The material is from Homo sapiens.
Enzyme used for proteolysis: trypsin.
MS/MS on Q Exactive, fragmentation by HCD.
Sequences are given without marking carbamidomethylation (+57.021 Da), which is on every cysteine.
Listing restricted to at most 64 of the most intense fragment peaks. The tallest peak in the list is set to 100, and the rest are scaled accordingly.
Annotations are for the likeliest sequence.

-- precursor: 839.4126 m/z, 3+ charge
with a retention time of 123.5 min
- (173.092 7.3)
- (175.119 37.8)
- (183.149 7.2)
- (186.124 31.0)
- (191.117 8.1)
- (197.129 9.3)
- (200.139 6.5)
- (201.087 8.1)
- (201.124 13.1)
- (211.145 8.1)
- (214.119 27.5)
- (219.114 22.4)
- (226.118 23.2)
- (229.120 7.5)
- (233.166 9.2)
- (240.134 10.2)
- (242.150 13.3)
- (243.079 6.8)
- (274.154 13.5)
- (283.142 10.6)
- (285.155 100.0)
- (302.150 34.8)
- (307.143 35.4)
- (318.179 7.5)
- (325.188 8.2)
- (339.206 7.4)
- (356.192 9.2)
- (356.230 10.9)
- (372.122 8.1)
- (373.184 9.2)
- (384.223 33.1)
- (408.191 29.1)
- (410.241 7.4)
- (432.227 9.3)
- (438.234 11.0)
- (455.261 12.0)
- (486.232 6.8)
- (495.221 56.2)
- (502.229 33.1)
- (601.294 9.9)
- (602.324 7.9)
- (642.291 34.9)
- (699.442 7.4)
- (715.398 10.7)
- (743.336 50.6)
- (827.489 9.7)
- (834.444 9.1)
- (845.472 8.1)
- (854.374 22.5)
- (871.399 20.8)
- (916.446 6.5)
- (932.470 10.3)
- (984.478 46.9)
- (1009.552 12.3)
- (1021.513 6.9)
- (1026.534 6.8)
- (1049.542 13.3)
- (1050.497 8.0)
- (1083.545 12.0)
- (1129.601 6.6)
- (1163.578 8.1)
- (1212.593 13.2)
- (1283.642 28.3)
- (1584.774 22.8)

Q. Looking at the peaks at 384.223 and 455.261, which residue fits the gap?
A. The spacing comes out at 71.038. That corresponds to alanine (A), residue mass 71.037.

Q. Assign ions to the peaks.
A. [(307.143, "y2 +CK"), (408.191, "y3 +T"), (495.221, "y4 +S"), (642.291, "y5 +F"), (743.336, "y6 +T"), (871.399, "y7 +Q"), (984.478, "y8 +L"), (1083.545, "y9 +V"), (1212.593, "y10 +E"), (1283.642, "y11 +A"), (1584.774, "y14 +PGF"), (285.155, "b3 +AVN"), (384.223, "b4 +V"), (455.261, "b5 +A"), (602.324, "b6 +F"), (932.470, "b9 +LGC"), (854.374, "y7-NH3"), (438.234, "b5-NH3"), (356.230, "a4"), (173.092, "int. AE-CO"), (186.124, "int. VN-CO"), (191.117, "int. AF-CO"), (201.087, "int. AE"), (201.124, "int. EV-CO"), (214.119, "int. VN"), (219.114, "int. AF"), (229.120, "int. EV"), (242.150, "int. LQ"), (302.150, "int. PGF"), (318.179, "int. VAF"), (373.184, "int. PGFA"), (502.229, "int. PGFAE"), (601.294, "int. PGFAEV")]

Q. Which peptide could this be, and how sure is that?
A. {"AVNVAFLGCPGFAEVLQTFSTCK": 0.99}

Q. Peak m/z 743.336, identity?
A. You are looking at y6 at m/z 743.336, which corresponds to the last 6 residues (TFSTCK), charge 1+.

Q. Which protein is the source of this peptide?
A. D-2-hydroxyglutarate dehydrogenase, mitochondrial (D2HGDH, Q8N465), residues 278 to 300.